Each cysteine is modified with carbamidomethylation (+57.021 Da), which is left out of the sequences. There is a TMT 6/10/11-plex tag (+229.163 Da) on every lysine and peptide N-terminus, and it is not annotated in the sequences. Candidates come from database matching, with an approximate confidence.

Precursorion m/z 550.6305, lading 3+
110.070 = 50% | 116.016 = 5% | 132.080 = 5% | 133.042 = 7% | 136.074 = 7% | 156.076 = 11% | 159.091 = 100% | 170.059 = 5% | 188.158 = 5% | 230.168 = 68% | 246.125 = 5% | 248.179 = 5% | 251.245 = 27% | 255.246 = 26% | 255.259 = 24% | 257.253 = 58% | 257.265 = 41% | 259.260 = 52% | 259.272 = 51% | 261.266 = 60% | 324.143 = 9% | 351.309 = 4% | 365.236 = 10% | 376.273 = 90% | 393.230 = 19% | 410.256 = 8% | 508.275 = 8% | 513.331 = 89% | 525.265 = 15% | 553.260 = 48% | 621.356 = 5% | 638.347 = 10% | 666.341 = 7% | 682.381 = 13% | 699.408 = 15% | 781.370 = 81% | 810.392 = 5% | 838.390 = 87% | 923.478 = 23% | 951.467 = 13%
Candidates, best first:
  YCLDGIWHK (prob. 99%)
Mods: only the fixed ones
Molecular formula: C71[13C]8H118N16[15N]2O18S
Monoisotopic mass: 1648.8801 Da
Share of listed intensity explained: 65%
From protein: Uncharacterized protein (MGAL_10B036451, A0A8B6GCT4)
Precursor neutral mass: 1648.870 Da
Order taken from the database: none
Fragment matches:
110.070,imm H
133.042,imm C(cam)
136.074,imm Y
159.091,imm W
230.168,whole tag
324.143,internal-WH
365.236,a1
376.273,y1
393.230,b1
513.331,y2
525.265,a2
553.260,b2
638.347,a3
666.341,b3
682.381,y3-NH3
699.408,y3
781.370,b4
810.392,a5
838.390,b5
923.478,a6
951.467,b6

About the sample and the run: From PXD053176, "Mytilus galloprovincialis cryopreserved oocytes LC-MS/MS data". The biological source of the sample is Mytilus galloprovincialis. The sample: material: oocytes; multiplexed conditions: seawater control, DMSO 1.5 M, ethylene glycol 1.5 M, each cryoprotectant with flash freezing or monitored slow freezing; fraction: 7. The protein sample was treated with trypsin for digestion. What were the spectra measured on? LTQ Orbitrap Elite.